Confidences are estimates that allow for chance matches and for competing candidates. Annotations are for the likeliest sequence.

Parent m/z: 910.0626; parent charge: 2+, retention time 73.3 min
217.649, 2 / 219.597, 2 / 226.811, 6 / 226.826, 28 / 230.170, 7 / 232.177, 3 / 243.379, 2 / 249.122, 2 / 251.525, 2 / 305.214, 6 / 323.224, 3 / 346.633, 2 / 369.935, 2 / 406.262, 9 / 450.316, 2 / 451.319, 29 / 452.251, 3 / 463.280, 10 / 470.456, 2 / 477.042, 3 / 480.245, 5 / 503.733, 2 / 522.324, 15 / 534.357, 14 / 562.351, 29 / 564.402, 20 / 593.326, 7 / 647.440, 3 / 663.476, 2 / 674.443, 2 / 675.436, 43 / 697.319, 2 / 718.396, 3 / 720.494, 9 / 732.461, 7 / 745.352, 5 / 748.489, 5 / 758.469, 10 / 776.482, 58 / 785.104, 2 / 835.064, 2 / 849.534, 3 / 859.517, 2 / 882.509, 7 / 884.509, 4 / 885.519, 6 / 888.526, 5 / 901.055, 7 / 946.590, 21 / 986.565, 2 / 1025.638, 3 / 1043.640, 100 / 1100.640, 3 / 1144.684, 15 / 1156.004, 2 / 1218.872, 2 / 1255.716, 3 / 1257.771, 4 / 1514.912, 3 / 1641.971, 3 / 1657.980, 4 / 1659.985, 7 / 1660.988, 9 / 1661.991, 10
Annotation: y1+ at 451.319; y2+ at 564.402; y3+ at 663.476; y4+ at 720.494; y5+ at 849.534; y6+ at 946.590; y7+ at 1043.640; y7++ at 522.324; y8+ at 1144.684; y9+ at 1257.771; b1+ at 406.262; b2+ at 463.280; b3+ at 562.351; b4+ at 675.436; b5+ at 776.482; b10+ at 1255.716; y7-H2O+ at 1025.638; b5-H2O+ at 758.469; a3+ at 534.357; a4+ at 647.440; a5+ at 748.489; precursor-H2O++ at 901.055; internal-PPEGV at 480.245; internal-PPEGVL at 593.326; intact tag at 305.214
Peptide: [+304.2071]-TGVLTPPEGVLK[+304.2071], confident
Modified residues: a TMTpro tag on the N-terminus and a TMTpro tag on K12; Calculated monoisotopic mass: 1818.1112 Da; Share of listed intensity explained: 72%; Backbone bonds with an ion: 11 of 11; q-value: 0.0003; Protein match: Putative membrane protein (Bd3258, Q6MIA8); Location: 103-114; Organism: Bdellovibrio bacteriovorus; Precursor neutral mass: 1818.111 Da; Residues the ladder does not order: none

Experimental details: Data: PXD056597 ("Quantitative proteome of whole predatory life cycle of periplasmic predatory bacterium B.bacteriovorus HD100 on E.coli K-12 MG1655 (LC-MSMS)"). The sample is from Bdellovibrio bacteriovorus HD100. Conditions of this sample: strain: HD100 and K-12 MG1655; material: cell pellet; genotype: wild type; medium: Ca/HEPES buffer. Enzyme used for proteolysis: trypsin. For these measurements the instrument was Orbitrap Fusion Lumos.